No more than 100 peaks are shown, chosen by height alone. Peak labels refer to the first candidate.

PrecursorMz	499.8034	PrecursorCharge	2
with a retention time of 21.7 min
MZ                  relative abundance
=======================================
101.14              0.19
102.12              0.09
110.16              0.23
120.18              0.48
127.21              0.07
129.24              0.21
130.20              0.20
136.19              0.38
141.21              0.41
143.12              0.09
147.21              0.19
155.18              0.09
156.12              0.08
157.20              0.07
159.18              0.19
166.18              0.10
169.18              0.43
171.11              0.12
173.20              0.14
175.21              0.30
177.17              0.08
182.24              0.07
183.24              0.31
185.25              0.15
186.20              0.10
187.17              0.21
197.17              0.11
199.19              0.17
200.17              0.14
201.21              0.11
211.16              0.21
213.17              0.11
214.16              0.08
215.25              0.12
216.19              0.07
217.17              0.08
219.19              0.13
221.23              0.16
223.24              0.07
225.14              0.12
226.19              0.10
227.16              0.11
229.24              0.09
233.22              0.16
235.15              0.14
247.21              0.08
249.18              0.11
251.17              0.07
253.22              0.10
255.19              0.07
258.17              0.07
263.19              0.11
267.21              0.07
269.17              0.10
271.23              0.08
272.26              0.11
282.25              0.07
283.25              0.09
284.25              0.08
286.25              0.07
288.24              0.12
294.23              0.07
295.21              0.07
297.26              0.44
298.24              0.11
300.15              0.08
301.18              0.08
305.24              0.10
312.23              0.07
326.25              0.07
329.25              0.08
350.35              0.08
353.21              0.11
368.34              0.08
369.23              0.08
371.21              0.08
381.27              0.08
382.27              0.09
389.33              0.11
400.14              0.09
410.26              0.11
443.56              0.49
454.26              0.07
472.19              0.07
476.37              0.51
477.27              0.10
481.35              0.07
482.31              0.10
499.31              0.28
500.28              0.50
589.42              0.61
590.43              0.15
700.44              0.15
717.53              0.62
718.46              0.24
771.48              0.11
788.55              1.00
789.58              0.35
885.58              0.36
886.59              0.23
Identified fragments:
  788.55 y7
  717.53 y6
  589.42 y5
  476.37 y4
  443.56 y8^2+
  885.58 y8
  789.58 y7 13C
  183.24 a2
  175.21 y1
  718.46 y6 13C
  886.59 y8 13C
  211.16 b2
  700.44 y6-NH3
  590.43 y5 13C
  288.24 y2
  771.48 y7-NH3
  389.33 y3
  410.26 b4
  477.27 y4 13C
  271.23 y2-NH3
  282.25 b3
Shortlist:
  IPAQLSTLR | 99%
Mods: none | Elemental formula: C44H79N13O13 | Calculated monoisotopic mass: 997.5920 Da | Error: +0.2 ppm | Intensity explained: 37% | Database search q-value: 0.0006 | Source protein: Hemocytin isoform X1 (LOC411597, A0A7M7GRN2) | Species: Apis mellifera | Peptide ends: one end was not made by the enzyme

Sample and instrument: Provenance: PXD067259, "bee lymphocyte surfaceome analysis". Sample origin: Apis mellifera. Recorded for this sample: material: hemocytes; extract: cell-surface tryptic shaving peptides. Proteolytic enzyme: trypsin. These are HCD spectra acquired on Orbitrap Exploris 240. Low-resolution MS/MS; allow 0.5 m/z on fragment masses.